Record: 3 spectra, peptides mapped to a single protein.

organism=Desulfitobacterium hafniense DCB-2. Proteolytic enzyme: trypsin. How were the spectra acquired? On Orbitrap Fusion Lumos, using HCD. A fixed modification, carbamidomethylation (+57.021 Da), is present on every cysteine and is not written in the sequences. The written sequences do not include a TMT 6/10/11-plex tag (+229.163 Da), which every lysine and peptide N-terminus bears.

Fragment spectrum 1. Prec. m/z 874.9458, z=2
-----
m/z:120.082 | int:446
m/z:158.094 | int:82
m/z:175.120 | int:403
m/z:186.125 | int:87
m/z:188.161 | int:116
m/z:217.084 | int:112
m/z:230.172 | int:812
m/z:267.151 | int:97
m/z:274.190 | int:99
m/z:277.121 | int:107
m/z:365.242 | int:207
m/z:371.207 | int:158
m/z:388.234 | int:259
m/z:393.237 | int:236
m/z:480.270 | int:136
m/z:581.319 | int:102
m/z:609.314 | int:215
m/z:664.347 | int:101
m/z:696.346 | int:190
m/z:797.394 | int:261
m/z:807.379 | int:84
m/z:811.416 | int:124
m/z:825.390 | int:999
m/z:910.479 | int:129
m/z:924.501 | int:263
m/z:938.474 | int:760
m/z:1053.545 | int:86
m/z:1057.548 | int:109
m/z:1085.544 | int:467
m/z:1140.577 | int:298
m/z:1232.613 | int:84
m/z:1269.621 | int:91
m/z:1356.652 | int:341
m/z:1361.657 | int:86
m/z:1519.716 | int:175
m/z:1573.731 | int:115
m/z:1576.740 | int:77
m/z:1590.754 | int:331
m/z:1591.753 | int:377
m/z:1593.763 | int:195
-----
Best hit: YSESELFFENVR (0.99)
Interpreted peaks: 175.120 y1, 274.190 y2, 388.234 y3, 664.347 y5, 811.416 y6, 924.501 y7, 1053.545 y8, 1140.577 y9, 1269.621 y10, 1356.652 y11, 393.237 b1, 480.270 b2, 609.314 b3, 696.346 b4, 825.390 b5, 938.474 b6, 1085.544 b7, 1232.613 b8, 1361.657 b9, 158.094 y1-17, 371.207 y3-17, 807.379 b5-18, 365.242 a1, 581.319 a3, 797.394 a5, 910.479 a6, 1057.548 a7, 217.084 internal SE, 277.121 internal FE, 120.082 Imm-F, 230.172 whole tag

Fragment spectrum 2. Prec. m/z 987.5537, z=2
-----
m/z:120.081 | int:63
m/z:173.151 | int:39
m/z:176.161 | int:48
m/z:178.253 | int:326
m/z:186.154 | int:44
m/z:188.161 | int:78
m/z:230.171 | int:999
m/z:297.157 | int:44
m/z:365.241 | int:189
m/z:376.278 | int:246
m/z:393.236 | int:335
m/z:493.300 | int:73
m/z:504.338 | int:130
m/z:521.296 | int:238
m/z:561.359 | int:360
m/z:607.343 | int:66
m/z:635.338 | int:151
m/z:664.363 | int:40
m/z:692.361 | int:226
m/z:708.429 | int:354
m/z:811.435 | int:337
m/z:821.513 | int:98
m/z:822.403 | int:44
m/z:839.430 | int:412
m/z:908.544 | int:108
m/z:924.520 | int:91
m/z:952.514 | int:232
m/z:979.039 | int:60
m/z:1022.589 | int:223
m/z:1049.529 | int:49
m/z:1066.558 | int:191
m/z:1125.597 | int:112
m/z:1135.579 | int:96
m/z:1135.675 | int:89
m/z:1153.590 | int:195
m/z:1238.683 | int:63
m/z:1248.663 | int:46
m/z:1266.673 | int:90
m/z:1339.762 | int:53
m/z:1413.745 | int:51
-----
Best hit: YQNGFINSIFGQK (0.99)
Interpreted peaks: 376.278 y1, 504.338 y2, 561.359 y3, 708.429 y4, 821.513 y5, 908.544 y6, 1022.589 y7, 1135.675 y8, 1339.762 y10, 393.236 b1, 521.296 b2, 635.338 b3, 692.361 b4, 839.430 b5, 952.514 b6, 1066.558 b7, 1153.590 b8, 1266.673 b9, 1413.745 b10, 822.403 b5-17, 1049.529 b7-17, 1135.579 b8-18, 1248.663 b9-18, 365.241 a1, 493.300 a2, 607.343 a3, 664.363 a4, 811.435 a5, 924.520 a6, 1125.597 a8, 1238.683 a9, 979.039 p-17^2, 120.081 Imm-F, 230.171 whole tag

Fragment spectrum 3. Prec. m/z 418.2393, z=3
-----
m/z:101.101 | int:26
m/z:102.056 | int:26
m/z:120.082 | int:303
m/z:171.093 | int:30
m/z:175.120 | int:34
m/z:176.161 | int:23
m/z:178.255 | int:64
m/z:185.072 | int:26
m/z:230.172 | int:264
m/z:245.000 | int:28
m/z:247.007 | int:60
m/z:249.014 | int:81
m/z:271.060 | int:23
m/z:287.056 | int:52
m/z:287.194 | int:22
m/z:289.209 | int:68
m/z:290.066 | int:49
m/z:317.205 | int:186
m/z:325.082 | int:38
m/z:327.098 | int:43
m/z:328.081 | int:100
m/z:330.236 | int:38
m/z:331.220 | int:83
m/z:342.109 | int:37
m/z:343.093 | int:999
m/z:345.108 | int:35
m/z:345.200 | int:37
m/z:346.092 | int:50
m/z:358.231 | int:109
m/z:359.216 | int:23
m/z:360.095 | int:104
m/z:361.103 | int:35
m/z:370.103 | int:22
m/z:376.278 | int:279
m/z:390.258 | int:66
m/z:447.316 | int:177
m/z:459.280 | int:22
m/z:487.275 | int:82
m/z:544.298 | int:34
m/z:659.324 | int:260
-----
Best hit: QEGDFAK (0.99)
Interpreted peaks: 376.278 y1, 447.316 y2, 358.231 b1, 487.275 b2, 544.298 b3, 659.324 b4, 330.236 a1, 459.280 a2, 102.056 Imm-E, 120.082 Imm-F, 230.172 whole tag

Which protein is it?
Uncharacterized protein (Dhaf_0992, B8FYG5).

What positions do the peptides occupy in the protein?
QEGDFAK (106-112), YSESELFFENVR (209-220), YQNGFINSIFGQK (308-320).

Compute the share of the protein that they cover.
32 of 533 residues covered (6%).